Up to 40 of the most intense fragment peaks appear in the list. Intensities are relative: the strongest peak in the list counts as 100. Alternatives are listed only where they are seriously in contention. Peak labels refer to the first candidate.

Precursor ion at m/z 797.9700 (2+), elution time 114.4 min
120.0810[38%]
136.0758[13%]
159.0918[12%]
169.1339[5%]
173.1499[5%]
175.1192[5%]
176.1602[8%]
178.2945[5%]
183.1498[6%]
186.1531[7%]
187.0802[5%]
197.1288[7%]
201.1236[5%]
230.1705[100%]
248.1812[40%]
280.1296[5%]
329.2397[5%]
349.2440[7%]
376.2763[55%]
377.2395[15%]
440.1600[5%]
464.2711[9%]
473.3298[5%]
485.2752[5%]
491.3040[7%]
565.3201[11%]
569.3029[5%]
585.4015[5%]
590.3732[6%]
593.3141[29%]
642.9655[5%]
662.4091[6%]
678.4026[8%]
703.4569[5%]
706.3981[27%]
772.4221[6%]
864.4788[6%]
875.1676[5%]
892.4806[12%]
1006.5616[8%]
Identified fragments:
376.2763  y1
491.3040  y2
590.3732  y3
703.4569  y4
377.2395  b1
464.2711  b2
593.3141  b3
706.3981  b4
892.4806  b5
349.2440  a1
565.3201  a3
678.4026  a4
864.4788  a5
120.0810  imm F
159.0918  imm W
230.1705  cleaved tag
Rank 1: [TMT6plex]-FSELWIVDK[TMT6plex], 99%
Mods: a TMT 6/10/11-plex tag on the N-terminus and a TMT 6/10/11-plex tag on K9; Calculated mass: 1593.9172 Da; Precursor error: +5.2 ppm; Matched intensity: 66%; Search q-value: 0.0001; From protein: Antiviral innate immune response receptor RIG-I (Rigi, Q6Q899); Position in protein: 182-190; Protein's organism: Mus musculus

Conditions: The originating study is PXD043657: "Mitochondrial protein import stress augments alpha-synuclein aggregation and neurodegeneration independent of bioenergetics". Species: Mus musculus. Experimental condition: material: spinal cord, Triton X-100 insoluble fraction; extract: 0.5% Triton X-100 insoluble fraction. Digestion protease: trypsin. MS instrument: Orbitrap Fusion Lumos.